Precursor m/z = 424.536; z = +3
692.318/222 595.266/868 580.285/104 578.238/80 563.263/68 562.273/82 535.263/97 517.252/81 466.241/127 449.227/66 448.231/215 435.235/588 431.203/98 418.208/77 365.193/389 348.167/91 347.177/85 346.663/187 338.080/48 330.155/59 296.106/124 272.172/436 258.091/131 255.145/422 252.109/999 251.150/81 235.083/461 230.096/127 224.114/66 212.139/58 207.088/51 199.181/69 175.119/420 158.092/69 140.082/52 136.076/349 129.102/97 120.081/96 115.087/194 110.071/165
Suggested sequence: NHLTNPC[Carbamidomethyl]YPR [confident]
Molecular formula: C54H82N18O16S
Theoretical neutral mass: 1270.5877 Da
Residues whose order the peaks leave open: N1-H2
Annotation:
immonium H 110.071
immonium Y 136.076
y1-NH3 158.092
y1 175.119
a2 224.114
int. PC[Carbamidomethyl]-CO 230.096
b2-NH3 235.083
int. HL 251.150
b2 252.109
y2-NH3 255.145
int. PC[Carbamidomethyl] 258.091
y2 272.172
y5++ 346.663
b3-NH3 348.167
b3 365.193
y3-NH3 418.208
y3 435.235
b4-H2O 448.231
b4 466.241
b5-H2O 562.273
b5-NH3 563.263
y4-NH3 578.238
b5 580.285
y4 595.266
y5 692.318

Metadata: Recorded for this sample: run type: standard. Dissociation method: HCD. Source: synthetic peptides.